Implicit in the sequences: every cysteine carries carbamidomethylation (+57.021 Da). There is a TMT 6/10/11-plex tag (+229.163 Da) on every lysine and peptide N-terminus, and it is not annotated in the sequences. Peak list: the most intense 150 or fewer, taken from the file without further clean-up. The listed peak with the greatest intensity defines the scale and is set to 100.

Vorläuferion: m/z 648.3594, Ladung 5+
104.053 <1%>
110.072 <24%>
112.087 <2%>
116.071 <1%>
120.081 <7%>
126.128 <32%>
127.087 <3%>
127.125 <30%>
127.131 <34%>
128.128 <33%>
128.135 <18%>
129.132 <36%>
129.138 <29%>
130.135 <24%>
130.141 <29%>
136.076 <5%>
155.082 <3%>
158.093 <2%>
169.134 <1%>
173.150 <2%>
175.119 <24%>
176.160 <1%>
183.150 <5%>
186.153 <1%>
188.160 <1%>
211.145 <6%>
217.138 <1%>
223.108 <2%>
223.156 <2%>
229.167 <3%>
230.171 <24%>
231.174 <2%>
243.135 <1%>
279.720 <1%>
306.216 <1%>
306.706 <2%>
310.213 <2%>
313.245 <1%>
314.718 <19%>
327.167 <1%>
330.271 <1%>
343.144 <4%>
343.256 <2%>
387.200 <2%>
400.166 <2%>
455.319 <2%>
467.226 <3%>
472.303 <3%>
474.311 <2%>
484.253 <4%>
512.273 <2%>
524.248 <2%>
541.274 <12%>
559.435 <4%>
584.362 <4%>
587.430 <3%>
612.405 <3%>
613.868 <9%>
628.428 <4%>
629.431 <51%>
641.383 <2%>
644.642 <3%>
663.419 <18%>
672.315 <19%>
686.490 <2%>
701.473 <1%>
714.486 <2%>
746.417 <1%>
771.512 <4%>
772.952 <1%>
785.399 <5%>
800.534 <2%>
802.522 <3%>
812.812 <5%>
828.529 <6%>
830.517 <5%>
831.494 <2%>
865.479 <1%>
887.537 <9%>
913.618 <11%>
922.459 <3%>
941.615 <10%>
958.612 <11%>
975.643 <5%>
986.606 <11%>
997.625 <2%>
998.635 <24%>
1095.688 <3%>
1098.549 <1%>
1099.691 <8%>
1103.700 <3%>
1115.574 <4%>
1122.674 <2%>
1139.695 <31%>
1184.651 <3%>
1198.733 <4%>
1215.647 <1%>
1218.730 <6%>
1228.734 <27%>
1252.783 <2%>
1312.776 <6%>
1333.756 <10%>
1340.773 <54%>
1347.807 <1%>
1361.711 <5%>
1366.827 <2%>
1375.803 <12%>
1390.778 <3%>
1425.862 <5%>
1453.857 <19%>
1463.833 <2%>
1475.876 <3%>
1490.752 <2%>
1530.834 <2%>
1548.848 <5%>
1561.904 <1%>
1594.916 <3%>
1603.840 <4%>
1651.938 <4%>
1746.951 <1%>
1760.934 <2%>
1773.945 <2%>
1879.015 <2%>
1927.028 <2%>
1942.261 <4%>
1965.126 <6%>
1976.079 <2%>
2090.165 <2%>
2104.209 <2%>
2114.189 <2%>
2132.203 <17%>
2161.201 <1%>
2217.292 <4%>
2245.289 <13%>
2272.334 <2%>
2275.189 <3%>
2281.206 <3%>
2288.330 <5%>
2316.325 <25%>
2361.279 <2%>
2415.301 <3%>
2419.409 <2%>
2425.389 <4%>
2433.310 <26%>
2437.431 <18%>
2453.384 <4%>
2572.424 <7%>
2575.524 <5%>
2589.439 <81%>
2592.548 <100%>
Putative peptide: IQFKQDDGTGPEKIAHIMGPPDR
Est. probability: 99%
Next best: n/a
Modified residues: only the fixed ones
Formula: C135[13C]12H236N35[15N]3O41S
Calculated mass: 3236.7585 Da
Backbone bonds with an ion: 18 of 22
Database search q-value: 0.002
Protein match: Far upstream element-binding protein 2 (KHSRP, Q92945)
Location: 356-378
Precursor neutral mass: 3236.761 Da
Peak labels:
tag reporter: 129.132
tag reporter: 127.131
tag reporter: 128.128
tag reporter: 126.128
tag reporter: 127.125
tag reporter: 129.138
tag reporter: 130.141
b15+: 2316.325
cleaved tag: 230.171
y1+: 175.119
tag reporter: 130.135
immonium H: 110.072
y6+: 672.315
tag reporter: 128.135
b13+: 2132.203
b14+: 2245.289
y5+: 541.274
b4-NH3+: 958.612
b7+: 1333.756
immonium F: 120.081
b6+: 1218.730
b10+: 1548.848
b4+: 975.643
y7+: 785.399
a15+: 2288.330
a16+: 2425.389
int PEK: 584.362
y4+: 484.253
b16+: 2453.384
a14+: 2217.292
b8+: 1390.778
y4-NH3+: 467.226
b5+: 1103.700
y8+: 922.459
b1+: 343.256
y11+: 1463.833
a13+: 2104.209
immonium R-NH3: 112.087
b10-H2O+: 1530.834
cleaved tag isotope: 231.174
y3+: 387.200
int GPEK: 641.383
b13-H2O+: 2114.189
y1-NH3+: 158.093
y5-NH3+: 524.248
immonium M: 104.053
b9++: 746.417
y14+: 1746.951

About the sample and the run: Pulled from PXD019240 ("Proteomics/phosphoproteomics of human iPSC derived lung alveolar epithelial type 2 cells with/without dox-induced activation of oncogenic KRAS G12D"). The biological material was derived from Homo sapiens. Sample conditions: strain: iPSC line with NKX2-1 GFP and SFTPC tdTomato reporters; material: iPSC-derived alveolar epithelial type 2 cells; genotype: doxycycline-inducible KRAS G12D in AAVS1; extract: whole proteome; tmt mix: doxycycline vs vehicle. Enzyme: trypsin. MS instrument: Q Exactive HF-X. Peaks come from MaxQuant's processed lists, in which most multiply charged fragments are given as 1+.